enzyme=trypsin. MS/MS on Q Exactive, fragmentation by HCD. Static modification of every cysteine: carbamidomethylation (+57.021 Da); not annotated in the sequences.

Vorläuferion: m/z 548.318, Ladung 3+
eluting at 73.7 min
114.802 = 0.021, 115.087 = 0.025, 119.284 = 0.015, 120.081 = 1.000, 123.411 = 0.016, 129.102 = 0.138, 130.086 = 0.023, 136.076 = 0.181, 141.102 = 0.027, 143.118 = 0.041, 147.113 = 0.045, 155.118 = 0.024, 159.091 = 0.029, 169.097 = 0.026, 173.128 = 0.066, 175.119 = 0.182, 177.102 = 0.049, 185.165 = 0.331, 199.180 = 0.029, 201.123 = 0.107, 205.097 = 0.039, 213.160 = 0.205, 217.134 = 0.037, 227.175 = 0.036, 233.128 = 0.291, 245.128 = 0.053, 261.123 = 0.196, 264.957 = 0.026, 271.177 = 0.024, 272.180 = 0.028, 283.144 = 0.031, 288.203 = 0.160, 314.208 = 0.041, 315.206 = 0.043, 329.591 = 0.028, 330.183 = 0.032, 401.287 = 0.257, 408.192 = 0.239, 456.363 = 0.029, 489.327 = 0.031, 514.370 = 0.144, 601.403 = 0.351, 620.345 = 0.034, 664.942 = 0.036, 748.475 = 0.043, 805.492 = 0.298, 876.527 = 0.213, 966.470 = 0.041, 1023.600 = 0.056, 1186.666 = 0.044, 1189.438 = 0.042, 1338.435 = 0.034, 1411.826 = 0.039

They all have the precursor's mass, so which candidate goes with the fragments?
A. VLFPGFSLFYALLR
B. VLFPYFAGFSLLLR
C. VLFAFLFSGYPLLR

B fits best.

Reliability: high
Fragment matches:
175.119: y1
288.203: y2
401.287: y3
514.370: y4
601.403: y5
748.475: y6
805.492: y7
876.527: y8
1023.600: y9
1186.666: y10
213.160: b2
620.345: b5
271.177: y2-NH3
185.165: a2
173.128: internal SL-CO
177.102: internal GF-CO
199.180: internal LL-CO
201.123: internal SL
205.097: internal GF
217.134: internal FP-CO
227.175: internal LL
233.128: internal PY-CO
245.128: internal FP
261.123: internal PY
314.208: internal SLL
408.192: internal FPY
120.081: immonium F
136.076: immonium Y